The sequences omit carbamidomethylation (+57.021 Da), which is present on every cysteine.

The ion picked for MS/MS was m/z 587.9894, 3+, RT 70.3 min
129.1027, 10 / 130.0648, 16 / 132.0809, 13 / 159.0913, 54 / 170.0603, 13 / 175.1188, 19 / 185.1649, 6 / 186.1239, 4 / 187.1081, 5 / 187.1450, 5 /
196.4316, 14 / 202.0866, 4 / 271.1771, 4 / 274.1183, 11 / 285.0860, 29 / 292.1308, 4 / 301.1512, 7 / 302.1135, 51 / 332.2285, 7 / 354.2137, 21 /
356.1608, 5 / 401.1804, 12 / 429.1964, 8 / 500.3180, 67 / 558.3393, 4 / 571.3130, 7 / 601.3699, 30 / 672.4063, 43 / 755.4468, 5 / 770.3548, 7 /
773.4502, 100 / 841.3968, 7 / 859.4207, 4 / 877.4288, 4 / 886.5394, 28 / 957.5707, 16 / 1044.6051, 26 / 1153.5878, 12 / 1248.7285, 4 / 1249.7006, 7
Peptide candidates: {"WDVLGFSALTATPAGKK": "99%"}
PTMs: none | Formula: C82H128N20O23 | Theoretical neutral mass: 1760.9461 Da | Error: +0.1 ppm | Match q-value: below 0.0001 | Protein match: Uncharacterized protein (SMACR_00023, A0A8S8ZL24) | Position in protein: 76-92 | Observed mass: 1760.946 Da
Labelled peaks:
129.1027 y_1-H2O
159.0913 Imm-W
186.1239 GK internal
274.1183 a_2
292.1308 GFS internal
302.1135 b_2
332.2285 y_3
354.2137 PAGK internal
401.1804 b_3
500.3180 y_5
601.3699 y_6
672.4063 y_7
755.4468 y_8-H2O
773.4502 y_8
886.5394 y_9
957.5707 y_10
1044.6051 y_11

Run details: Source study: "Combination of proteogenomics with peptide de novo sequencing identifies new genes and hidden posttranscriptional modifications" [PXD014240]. Organism(s): Sordaria macrospora. Experimental condition: strain: R19027 (wild type); genotype: wild type; genome: PRJNA391581; material: mycelium; time: 7 days; medium: BMM liquid medium; method: trypsin digestion, pH 8. The digesting enzyme was trypsin.